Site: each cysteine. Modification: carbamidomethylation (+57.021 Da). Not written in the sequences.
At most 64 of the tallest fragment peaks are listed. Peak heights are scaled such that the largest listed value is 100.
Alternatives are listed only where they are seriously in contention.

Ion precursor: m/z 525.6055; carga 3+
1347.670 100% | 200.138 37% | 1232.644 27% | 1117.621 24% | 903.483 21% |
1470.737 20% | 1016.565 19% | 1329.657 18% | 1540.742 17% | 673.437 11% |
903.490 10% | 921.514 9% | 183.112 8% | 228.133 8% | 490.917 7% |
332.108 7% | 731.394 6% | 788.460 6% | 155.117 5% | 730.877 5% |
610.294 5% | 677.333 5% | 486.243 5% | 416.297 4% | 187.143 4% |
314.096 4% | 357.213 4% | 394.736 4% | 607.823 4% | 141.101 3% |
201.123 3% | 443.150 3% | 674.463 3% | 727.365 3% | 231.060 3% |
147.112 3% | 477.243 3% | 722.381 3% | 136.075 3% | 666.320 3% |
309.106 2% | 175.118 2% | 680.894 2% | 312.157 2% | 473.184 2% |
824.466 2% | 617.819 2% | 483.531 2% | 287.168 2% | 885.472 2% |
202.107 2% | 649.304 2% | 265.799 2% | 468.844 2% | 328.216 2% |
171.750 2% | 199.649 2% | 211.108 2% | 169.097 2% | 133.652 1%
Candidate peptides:
#1 NLDDTIDDEKLRK - 99%
Mods: none
Elemental formula: C65H111N19O26
Calculated mass: 1573.7948 Da
Mass error: -0.1 ppm
Matched intensity: 64%
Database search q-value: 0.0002
Protein: Polyadenylate-binding protein 4 (PABPC4, Q13310)
Order not fixed by the main ion series: E9-K10, L11-R12
Assigned peaks:
147.112	y1
200.138	a2
211.108	b2-17
228.133	b2
231.060	int DD
314.096	int DDT-18
328.216	y5-18^2
332.108	int DDT
394.736	y6^2
416.297	y3
473.184	int IDDE
607.823	y10-18^2
673.437	y5
722.381	y12-17^2
730.877	y12^2
788.460	y6
885.472	y7-18
903.490	y7
1016.565	y8
1117.621	y9
1232.644	y10
1329.657	y11-18
1347.670	y11

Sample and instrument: In terms of species, the sample is from Homo sapiens. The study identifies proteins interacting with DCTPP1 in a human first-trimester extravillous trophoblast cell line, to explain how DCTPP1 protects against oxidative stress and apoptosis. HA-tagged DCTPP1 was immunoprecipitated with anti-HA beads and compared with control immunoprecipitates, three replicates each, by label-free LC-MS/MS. The sample: strain: HTR-8/SVneo; material: cell lysate; treatment: anti-HA immunoprecipitation; extract: anti-HA immunoprecipitate, in-gel tryptic digest. Protein digestion was performed with trypsin. Instrument for these spectra: Orbitrap Eclipse. Charge deconvolution was applied to those fragments whose charge was readable.